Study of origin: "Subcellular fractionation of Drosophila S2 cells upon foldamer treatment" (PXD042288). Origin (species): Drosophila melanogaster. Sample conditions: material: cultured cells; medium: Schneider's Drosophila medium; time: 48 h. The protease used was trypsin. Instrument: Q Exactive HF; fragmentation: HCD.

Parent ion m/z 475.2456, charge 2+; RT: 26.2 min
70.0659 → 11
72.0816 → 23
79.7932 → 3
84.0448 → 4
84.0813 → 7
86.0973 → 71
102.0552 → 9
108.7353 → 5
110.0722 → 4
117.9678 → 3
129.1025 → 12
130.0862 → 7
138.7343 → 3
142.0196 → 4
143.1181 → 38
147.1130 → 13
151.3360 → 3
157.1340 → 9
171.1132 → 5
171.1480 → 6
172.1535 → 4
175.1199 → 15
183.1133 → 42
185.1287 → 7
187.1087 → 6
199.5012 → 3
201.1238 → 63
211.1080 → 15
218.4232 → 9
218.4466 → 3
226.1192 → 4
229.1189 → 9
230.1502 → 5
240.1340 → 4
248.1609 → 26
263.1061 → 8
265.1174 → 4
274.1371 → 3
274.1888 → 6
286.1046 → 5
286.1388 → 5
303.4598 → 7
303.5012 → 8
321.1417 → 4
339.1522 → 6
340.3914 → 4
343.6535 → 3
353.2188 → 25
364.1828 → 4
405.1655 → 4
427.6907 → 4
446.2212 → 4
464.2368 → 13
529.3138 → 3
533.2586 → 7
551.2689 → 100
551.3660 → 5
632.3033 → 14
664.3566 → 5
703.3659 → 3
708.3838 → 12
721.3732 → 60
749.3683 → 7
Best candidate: EVGISSETK
Estimated probability: 0.99
Close rivals: nothing close
Formula: C39H68N10O17
Calculated mass: 948.4764 Da
Precursor mass error: +0.3 ppm
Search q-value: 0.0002
Protein: Bifunctional methylenetetrahydrofolate dehydrogenase/cyclohydrolase, mitochondrial (Nmdmc, Q04448)
Organism: Drosophila melanogaster
Neutral mass: 948.477 Da
Annotated peaks: 147.1130 -> y1; 248.1609 -> y2; 464.2368 -> y4; 551.2689 -> y5; 664.3566 -> y6; 721.3732 -> y7; 229.1189 -> b2; 286.1388 -> b3; 129.1025 -> y1-H2O; 130.0862 -> y1-NH3; 230.1502 -> y2-H2O; 446.2212 -> y4-H2O; 533.2586 -> y5-H2O; 703.3659 -> y7-H2O; 211.1080 -> b2-H2O; 102.0552 -> a1; 201.1238 -> a2; 143.1181 -> internal GI-CO; 171.1132 -> internal GI; 405.1655 -> internal SSET; 72.0816 -> imm(V); 84.0448 -> imm(E-H2O); 84.0813 -> imm(K-NH3); 86.0973 -> imm(L/I)